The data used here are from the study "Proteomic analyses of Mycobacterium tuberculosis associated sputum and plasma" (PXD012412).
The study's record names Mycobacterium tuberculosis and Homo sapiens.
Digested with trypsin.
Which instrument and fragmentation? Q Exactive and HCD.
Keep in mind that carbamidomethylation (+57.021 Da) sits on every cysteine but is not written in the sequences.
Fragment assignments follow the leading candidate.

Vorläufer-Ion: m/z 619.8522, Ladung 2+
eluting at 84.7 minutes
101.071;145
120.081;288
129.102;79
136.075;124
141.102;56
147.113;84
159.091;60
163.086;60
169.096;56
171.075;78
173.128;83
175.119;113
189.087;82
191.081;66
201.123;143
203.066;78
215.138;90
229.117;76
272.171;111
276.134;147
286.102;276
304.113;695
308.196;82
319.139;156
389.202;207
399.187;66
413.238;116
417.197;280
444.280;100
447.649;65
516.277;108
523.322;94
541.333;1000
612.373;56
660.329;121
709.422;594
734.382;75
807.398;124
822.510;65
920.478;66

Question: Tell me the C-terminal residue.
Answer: K, lysine.

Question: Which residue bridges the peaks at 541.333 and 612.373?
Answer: Observed difference: 71.040. Matching residue: alanine (A). Residue mass: 71.037.

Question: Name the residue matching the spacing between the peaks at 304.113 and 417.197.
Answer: A gap of 113.084 fits leucine or isoleucine (L/I), residue mass 113.084.

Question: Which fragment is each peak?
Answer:
147.113 → y1 +K
444.280 → y4 +PLS
541.333 → y5 +P
612.373 → y6 +A
709.422 → y7 +P
822.510 → y8 +I
189.087 → b2 +TS
304.113 → b3 +D
417.197 → b4 +L
129.102 → y1-H2O
523.322 → y5-H2O
171.075 → b2-H2O
286.102 → b3-H2O
399.187 → b4-H2O
389.202 → a4
141.102 → PA-CO internal
169.096 → PA internal
173.128 → LS-CO internal
201.123 → LS internal
203.066 → SD internal
229.117 → DL internal
308.196 → PPL internal

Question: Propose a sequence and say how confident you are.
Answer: TSDLIPAPPLSK (prob. 99%)

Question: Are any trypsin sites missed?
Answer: No, none.

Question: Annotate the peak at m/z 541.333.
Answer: The signal at m/z 541.333 corresponds to y5, namely the last 5 residues (PPLSK), charge 1+.

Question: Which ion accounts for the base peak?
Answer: The identity of the m/z 541.333 peak is y5: the last 5 residues (PPLSK), charge 1+.